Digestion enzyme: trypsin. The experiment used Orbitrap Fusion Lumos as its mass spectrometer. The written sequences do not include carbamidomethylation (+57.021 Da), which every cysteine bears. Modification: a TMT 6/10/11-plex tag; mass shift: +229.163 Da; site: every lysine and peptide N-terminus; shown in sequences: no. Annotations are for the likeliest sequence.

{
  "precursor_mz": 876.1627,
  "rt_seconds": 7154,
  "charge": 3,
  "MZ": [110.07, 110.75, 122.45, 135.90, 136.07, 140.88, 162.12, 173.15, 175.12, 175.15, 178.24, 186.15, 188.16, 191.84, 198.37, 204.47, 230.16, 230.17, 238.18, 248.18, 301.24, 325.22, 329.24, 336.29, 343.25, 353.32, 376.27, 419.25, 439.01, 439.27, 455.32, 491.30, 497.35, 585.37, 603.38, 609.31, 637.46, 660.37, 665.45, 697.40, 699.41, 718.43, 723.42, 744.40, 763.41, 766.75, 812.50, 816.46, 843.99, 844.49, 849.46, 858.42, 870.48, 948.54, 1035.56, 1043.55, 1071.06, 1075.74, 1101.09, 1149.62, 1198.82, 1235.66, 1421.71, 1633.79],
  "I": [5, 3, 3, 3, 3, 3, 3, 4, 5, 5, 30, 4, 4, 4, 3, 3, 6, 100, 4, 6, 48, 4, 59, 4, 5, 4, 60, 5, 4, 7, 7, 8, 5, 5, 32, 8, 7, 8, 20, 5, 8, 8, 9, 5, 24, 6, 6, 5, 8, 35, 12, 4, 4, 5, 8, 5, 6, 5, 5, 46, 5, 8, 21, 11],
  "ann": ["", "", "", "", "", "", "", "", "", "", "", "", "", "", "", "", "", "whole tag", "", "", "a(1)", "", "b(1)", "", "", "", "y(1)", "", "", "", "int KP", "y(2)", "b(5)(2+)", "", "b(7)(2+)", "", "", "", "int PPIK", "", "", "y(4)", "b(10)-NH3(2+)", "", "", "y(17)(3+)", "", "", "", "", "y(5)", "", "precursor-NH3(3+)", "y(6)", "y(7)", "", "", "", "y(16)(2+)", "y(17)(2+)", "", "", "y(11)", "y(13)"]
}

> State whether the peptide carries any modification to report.
Yes, namely deamidation on N7.

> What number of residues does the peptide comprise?
Number of residues: 18.

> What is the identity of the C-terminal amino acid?
Lysine, symbol K.

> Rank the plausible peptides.
- VPPIKPN[Deamidated]AGEESVMNLDK 0.98